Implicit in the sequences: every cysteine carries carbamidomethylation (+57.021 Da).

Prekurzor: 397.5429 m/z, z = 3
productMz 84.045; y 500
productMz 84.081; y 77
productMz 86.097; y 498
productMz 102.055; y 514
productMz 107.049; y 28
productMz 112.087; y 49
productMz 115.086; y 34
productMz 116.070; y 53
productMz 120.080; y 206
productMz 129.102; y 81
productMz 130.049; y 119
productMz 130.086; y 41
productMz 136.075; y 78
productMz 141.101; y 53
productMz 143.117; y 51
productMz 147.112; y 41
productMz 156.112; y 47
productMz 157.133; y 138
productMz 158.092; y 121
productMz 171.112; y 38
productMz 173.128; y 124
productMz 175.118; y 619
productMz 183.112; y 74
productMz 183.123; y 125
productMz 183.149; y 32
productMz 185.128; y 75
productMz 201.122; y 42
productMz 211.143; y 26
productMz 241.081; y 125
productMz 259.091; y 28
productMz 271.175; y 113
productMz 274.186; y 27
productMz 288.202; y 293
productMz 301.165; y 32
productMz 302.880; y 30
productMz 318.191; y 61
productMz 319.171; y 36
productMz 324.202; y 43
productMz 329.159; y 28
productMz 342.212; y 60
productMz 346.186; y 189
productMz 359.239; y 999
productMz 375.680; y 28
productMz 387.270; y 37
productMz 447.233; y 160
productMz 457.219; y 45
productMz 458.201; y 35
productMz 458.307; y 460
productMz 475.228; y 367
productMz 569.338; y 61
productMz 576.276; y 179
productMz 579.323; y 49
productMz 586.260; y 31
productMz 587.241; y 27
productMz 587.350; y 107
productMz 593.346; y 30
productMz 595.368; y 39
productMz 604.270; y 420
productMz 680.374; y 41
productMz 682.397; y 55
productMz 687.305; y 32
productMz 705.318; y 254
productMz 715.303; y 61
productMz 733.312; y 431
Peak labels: y3 = 359.24 | y1 = 175.12 | immonium E = 102.06 | immonium E-H2O = 84.05 | immonium L/I = 86.10 | y4 = 458.31 | b5 = 733.31 | b4 = 604.27 | b3 = 475.23 | y2 = 288.20 | a5 = 705.32 | b2 = 346.19 | a4 = 576.28 | a3 = 447.23 | AL-CO internal = 157.13 | b1 = 183.12 | EE-H2O internal = 241.08 | y1-NH3 = 158.09 | y2-NH3 = 271.18 | y5 = 587.35 | immonium Y = 136.08 | AL internal = 185.13 | b5-H2O = 715.30 | a2 = 318.19 | y5-H2O = 569.34 | y3-NH3 = 342.21 | VA-CO internal = 143.12 | immonium R-NH3 = 112.09 | b3-H2O = 457.22 | VA internal = 171.11 | b3-NH3 = 458.20 | b4-H2O = 586.26 | b2-NH3 = 329.16 | EE internal = 259.09 | b4-NH3 = 587.24
Putative IDs: {"[Delta:H(2)C(2)]-RYEEEVALR": "probable"}
Precursor error: -1.9 ppm | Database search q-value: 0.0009 | Precursor neutral mass: 1189.607 Da | Order not shown by the fragments: none

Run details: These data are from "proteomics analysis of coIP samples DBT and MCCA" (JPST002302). organism=Mus musculus. Conditions of this sample: genotype: wild type; treatment: anti-MCCA antibody pull-down. Protease used: trypsin. MS2 spectra: HCD, acquired on Q Exactive.